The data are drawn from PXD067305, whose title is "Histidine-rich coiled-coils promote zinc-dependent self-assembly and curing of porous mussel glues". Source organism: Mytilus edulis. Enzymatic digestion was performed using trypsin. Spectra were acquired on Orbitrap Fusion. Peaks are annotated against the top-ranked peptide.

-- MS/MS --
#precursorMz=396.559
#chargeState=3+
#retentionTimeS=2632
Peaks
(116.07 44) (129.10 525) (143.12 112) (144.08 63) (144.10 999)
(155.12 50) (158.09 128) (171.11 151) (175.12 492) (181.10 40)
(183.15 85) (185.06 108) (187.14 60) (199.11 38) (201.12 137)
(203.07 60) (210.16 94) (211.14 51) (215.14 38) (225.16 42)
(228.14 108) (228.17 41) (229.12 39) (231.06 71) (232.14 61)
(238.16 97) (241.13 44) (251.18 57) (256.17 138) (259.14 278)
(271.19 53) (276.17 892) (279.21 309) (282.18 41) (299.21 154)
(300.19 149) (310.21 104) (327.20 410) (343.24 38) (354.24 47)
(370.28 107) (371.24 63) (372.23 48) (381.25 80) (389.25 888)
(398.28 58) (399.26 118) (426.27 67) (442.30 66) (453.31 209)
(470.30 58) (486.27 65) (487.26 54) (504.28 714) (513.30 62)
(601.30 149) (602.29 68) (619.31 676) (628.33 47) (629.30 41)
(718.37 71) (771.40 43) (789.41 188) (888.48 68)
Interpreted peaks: 175.12 y1 | 276.17 y2 | 389.25 y3 | 504.28 y4 | 619.31 y5 | 718.37 y6 | 789.41 y7 | 888.48 y8 | 300.19 b2 | 399.26 b3 | 470.30 b4 | 158.09 y1-NH3 | 259.14 y2-NH3 | 371.24 y3-H2O | 372.23 y3-NH3 | 486.27 y4-H2O | 487.26 y4-NH3 | 601.30 y5-H2O | 771.40 y7-H2O | 282.18 b2-H2O | 381.25 b3-H2O | 442.30 a4 | 143.12 internal VA-CO | 171.11 internal VA | 187.14 internal LT-CO | 201.12 internal DL-CO | 203.07 internal DD-CO | 215.14 internal LT | 229.12 internal DL | 231.06 internal DD
Suggested sequence: LK[Carboxymethyl]VAVDDLTR
Chance of being right: 0.75
Alternatives: another sequence or form 0.25
Observed mass: 1186.655 Da